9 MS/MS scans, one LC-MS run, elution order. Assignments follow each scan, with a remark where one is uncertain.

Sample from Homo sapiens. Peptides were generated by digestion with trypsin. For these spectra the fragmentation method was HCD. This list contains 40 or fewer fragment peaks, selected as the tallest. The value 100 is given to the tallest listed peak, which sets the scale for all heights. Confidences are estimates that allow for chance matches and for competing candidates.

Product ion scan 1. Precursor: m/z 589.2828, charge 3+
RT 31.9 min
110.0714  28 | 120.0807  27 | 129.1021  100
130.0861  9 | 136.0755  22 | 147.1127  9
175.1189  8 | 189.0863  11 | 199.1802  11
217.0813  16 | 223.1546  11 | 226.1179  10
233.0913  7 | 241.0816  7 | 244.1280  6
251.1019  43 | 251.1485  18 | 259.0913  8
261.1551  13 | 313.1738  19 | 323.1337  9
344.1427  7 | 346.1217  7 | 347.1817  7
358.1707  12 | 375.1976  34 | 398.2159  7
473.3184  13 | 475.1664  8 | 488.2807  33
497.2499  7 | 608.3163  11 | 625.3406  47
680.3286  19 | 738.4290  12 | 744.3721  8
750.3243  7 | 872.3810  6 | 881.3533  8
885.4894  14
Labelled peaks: y1 at 147.1127, y2 at 261.1551, y3 at 375.1976, y4 at 488.2807, y5 at 625.3406, y5(2+) at 313.1738, y6 at 738.4290, y7 at 885.4894, y11(2+) at 680.3286, y12(2+) at 744.3721, b7 at 881.3533, y1-18 at 129.1021, y1-17 at 130.0861, y2-17 at 244.1280, y3-17 at 358.1707, y5-17 at 608.3163, a2 at 251.1019, internal-SE-28 at 189.0863, internal-SE at 217.0813, internal-IH-28 at 223.1546, internal-EE-18 at 241.0816, internal-IH at 251.1485, internal-EE at 259.0913, internal-SEE at 346.1217, internal-FIH at 398.2159, internal-SEEE at 475.1664, immonium H at 110.0714, immonium F at 120.0807, immonium Y at 136.0755
Peptide: N[Deamidated]YKSEEEFIHINNK (99%)
PTMs: deamidation on N1
Cleavages seen: 9 of 13
Taxon: Homo sapiens

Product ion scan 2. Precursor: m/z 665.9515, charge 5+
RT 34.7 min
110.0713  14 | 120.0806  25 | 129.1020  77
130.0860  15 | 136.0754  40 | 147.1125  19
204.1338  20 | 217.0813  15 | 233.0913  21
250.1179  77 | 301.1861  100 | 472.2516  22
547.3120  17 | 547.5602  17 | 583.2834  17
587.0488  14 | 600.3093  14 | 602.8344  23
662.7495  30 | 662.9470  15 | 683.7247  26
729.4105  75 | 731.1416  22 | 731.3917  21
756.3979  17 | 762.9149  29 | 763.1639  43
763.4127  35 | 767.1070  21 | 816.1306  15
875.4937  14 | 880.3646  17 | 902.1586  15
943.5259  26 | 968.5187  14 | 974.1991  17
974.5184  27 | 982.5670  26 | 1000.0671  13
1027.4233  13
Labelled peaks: y1 at 147.1125, y2 at 204.1338, y3 at 301.1861, y5 at 472.2516, y6 at 600.3093, y8 at 756.3979, y10 at 982.5670, y19(3+) at 683.7247, y20(3+) at 729.4105, y21(3+) at 767.1070, y22(3+) at 816.1306, y24(3+) at 902.1586, b7 at 880.3646, y1-18 at 129.1020, y1-17 at 130.0860, y6-17 at 583.2834, a2 at 250.1179, internal-SE at 217.0813, immonium H at 110.0713, immonium F at 120.0806, immonium Y at 136.0754
Peptide: NYKSEEEFIHINNKLRRGDIIGVQGNPGK (90%)
PTMs: none
Cleavages seen: 12 of 28
Taxon: Homo sapiens

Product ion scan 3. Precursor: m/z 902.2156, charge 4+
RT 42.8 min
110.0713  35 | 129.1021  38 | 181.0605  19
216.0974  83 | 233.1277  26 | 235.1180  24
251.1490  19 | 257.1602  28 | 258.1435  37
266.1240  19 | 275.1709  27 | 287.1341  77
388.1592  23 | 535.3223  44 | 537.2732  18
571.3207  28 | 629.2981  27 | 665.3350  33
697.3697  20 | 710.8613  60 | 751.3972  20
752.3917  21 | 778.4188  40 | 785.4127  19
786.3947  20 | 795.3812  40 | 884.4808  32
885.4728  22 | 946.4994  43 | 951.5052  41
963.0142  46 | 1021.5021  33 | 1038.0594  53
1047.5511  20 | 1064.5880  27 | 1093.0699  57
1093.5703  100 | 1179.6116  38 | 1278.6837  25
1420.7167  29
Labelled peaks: y2 at 275.1709, y4 at 535.3223, y6 at 751.3972, y8 at 951.5052, y9 at 1064.5880, y10 at 1179.6116, y11 at 1278.6837, y16(2+) at 963.0142, y18(2+) at 1093.0699, b2 at 216.0974, b3 at 287.1341, b5 at 537.2732, b6 at 665.3350, b7 at 778.4188, b13 at 1420.7167, b13(2+) at 710.8613, y1-18 at 129.1021, y2-18 at 257.1602, y2-17 at 258.1435, internal-PH at 235.1180, internal-IH at 251.1490, internal-HQ at 266.1240, immonium H at 110.0713, y18(2+) isotope at 1093.5703
Peptide: SQAIHQLKVNGEDPYPHKFHVDISLTDFIQK as its M+1 isotope (90%)
PTMs: none
Cleavages seen: 14 of 30
Taxon: Homo sapiens

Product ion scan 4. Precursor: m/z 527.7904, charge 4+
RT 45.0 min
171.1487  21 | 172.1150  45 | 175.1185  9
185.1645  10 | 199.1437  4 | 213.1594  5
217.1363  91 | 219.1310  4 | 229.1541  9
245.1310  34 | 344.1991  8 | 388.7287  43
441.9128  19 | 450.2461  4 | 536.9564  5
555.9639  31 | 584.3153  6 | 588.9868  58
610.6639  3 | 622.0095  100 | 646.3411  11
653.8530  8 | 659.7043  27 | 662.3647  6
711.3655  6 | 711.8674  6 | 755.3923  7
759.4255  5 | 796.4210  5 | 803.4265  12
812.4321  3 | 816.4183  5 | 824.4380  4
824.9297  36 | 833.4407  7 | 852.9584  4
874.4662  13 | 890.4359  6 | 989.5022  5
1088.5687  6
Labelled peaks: y1 at 175.1185, y3 at 450.2461, y6(2+) at 388.7287, y9(2+) at 584.3153, y10(2+) at 662.3647, y10(3+) at 441.9128, y13(3+) at 536.9564, y14(2+) at 833.4407, y14(3+) at 555.9639, y15(3+) at 588.9868, y16(3+) at 622.0095, y17(3+) at 659.7043, b2 at 245.1310, b3 at 344.1991, y5-17 at 646.3411, y6-17 at 759.4255, y10-17(2+) at 653.8530, y11-17(2+) at 711.3655, y13-17(2+) at 796.4210, y14-18(2+) at 824.4380, y14-17(2+) at 824.9297, y15-17(2+) at 874.4662, a2 at 217.1363, internal-VV-28 at 171.1487, internal-LV-28 at 185.1645, internal-VV at 199.1437, internal-LV at 213.1594, y11-17(2+) isotope at 711.8674
Peptide: MLVVGGIDRVYEIGRQFR (99%)
PTMs: none
Cleavages seen: 10 of 17
Taxon: Homo sapiens

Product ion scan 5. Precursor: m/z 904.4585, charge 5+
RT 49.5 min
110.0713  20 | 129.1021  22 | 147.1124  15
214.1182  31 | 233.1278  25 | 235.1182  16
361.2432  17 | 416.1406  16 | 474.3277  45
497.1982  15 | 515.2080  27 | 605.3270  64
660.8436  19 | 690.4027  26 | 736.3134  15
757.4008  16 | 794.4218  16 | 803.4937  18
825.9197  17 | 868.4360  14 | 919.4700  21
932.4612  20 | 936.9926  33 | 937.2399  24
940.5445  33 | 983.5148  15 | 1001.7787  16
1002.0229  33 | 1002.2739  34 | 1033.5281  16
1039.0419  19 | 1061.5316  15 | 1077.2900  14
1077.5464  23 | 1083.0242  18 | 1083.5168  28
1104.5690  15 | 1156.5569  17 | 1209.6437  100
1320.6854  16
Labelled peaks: y1 at 147.1124, y3 at 361.2432, y4 at 474.3277, y6 at 690.4027, y7 at 803.4937, y8 at 940.5445, y11 at 1209.6437, y11(2+) at 605.3270, y14(2+) at 794.4218, y16(2+) at 919.4700, y17(2+) at 983.5148, b2 at 214.1182, b5 at 515.2080, b19(2+) at 1083.0242, b20(2+) at 1156.5569, y1-18 at 129.1021, y12-17 at 1320.6854, y12-17(2+) at 660.8436, y18-17(2+) at 1039.0419, b5-18 at 497.1982, internal-PH at 235.1182, internal-NGED at 416.1406, immonium H at 110.0713, b19(2+) isotope at 1083.5168
Peptide: VNGEDPYPHKFHVDISLTDFIQKYSHLQPGDHLTDITLK (90%)
PTMs: none
Cleavages seen: 14 of 38
Taxon: Homo sapiens

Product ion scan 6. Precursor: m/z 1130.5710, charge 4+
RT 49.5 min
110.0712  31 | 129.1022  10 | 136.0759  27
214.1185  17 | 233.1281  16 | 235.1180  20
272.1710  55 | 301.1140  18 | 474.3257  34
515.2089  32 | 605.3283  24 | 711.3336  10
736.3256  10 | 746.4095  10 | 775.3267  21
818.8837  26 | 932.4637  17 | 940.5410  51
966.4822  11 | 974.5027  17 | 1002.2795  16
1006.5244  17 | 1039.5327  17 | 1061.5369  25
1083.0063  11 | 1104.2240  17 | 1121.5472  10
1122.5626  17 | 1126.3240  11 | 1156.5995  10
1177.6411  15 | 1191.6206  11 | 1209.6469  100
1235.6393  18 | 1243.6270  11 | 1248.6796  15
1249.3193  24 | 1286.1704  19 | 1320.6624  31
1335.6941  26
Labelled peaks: y4 at 474.3257, y8 at 940.5410, y11 at 1209.6469, y11(2+) at 605.3283, y20(2+) at 1177.6411, b2 at 214.1185, b5 at 515.2089, b7 at 775.3267, b12(2+) at 711.3336, b19(2+) at 1083.0063, y1-18 at 129.1022, y11-18 at 1191.6206, y12-17 at 1320.6624, internal-PH at 235.1180, internal-NGE at 301.1140, internal-PHKFHV at 746.4095, immonium H at 110.0712, immonium Y at 136.0759
Peptide: VNGEDPYPHKFHVDISLTDFIQKYSHLQPGDHLTDITLK as its M+1 isotope (60%)

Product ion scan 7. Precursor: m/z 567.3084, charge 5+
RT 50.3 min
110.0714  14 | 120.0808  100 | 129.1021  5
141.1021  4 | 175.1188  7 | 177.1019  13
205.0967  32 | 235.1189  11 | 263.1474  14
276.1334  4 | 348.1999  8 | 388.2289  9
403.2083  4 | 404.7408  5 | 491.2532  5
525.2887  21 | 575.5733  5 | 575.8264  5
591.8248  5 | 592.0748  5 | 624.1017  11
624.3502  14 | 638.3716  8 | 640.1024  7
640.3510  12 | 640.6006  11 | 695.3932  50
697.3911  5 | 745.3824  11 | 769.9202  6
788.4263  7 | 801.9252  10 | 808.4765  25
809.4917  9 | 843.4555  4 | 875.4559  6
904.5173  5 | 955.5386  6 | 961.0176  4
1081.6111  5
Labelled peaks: y1 at 175.1188, y3 at 388.2289, y4 at 525.2887, y4(2+) at 263.1474, y5 at 638.3716, y6 at 695.3932, y6(2+) at 348.1999, y7 at 808.4765, y7(2+) at 404.7408, y8 at 955.5386, y16(3+) at 624.3502, y22(3+) at 788.4263, b2 at 205.0967, b3 at 276.1334, a2 at 177.1019, internal-PH at 235.1189, internal-APPH at 403.2083, immonium H at 110.0714, immonium F at 120.0808
Peptide: FGAPPHAGGGIGLERVTM[Oxidation]LFLGLHNVR (90%)
PTMs: oxidation on M18
Cleavages seen: 11 of 26
Taxon: Homo sapiens

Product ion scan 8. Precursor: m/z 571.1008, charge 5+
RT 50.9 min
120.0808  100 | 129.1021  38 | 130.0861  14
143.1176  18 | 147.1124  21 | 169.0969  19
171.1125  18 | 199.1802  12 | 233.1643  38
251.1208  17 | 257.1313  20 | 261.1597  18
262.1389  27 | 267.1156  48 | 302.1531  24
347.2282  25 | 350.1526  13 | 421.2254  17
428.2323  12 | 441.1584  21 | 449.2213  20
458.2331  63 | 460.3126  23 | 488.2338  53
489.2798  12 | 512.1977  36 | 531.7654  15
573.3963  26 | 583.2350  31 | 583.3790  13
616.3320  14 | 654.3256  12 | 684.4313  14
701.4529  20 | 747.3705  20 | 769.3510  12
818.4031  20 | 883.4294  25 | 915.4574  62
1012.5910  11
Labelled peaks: y1 at 147.1124, y2 at 262.1389, y4 at 488.2338, y5 at 616.3320, y6 at 747.3705, y7 at 818.4031, y8 at 915.4574, y8(2+) at 458.2331, y9(2+) at 531.7654, b2 at 171.1125, b3 at 302.1531, b4 at 449.2213, y1-18 at 129.1021, y1-17 at 130.0861, a2 at 143.1176, a4 at 421.2254, internal-PA at 169.0969, internal-FL-28 at 233.1643, internal-FL at 261.1597, internal-AMF at 350.1526, internal-PAMK at 428.2323, internal-PAMKPE at 654.3256, immonium F at 120.0808
Peptide: VAMFLTDSNNIKEVLLFPAMKPEDK as its M+1 isotope (90%)
PTMs: none
Cleavages seen: 11 of 24
Taxon: Homo sapiens

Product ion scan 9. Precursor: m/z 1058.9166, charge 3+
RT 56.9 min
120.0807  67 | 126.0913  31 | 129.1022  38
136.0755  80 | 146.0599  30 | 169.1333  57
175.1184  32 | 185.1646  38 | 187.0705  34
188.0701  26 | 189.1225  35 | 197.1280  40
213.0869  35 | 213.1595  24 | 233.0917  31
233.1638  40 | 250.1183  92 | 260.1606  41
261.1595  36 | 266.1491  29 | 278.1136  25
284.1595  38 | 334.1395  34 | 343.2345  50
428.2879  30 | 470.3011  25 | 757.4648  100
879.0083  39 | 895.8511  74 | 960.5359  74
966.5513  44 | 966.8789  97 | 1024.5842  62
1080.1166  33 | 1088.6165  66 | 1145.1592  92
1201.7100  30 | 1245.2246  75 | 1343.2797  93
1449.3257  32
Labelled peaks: y1 at 175.1184, y4 at 470.3011, y13(2+) at 757.4648, y16(2+) at 879.0083, y17(2+) at 960.5359, y18(2+) at 1024.5842, y19(2+) at 1088.6165, y20(2+) at 1145.1592, y21(2+) at 1201.7100, y22(2+) at 1245.2246, y24(2+) at 1343.2797, y26(2+) at 1449.3257, y26(3+) at 966.5513, b2 at 278.1136, y19-17(2+) at 1080.1166, a2 at 250.1183, internal-PV-28 at 169.1333, internal-AD at 187.0705, internal-PV at 197.1280, internal-PD at 213.0869, internal-PVS-18 at 266.1491, internal-PVS at 284.1595, immonium Y at 136.0755, y26(3+) isotope at 966.8789
Peptide: NYPDPVSIIQKYGADALRLYLINSPVVR (90%)
PTMs: none
Cleavages seen: 12 of 27
Taxon: Homo sapiens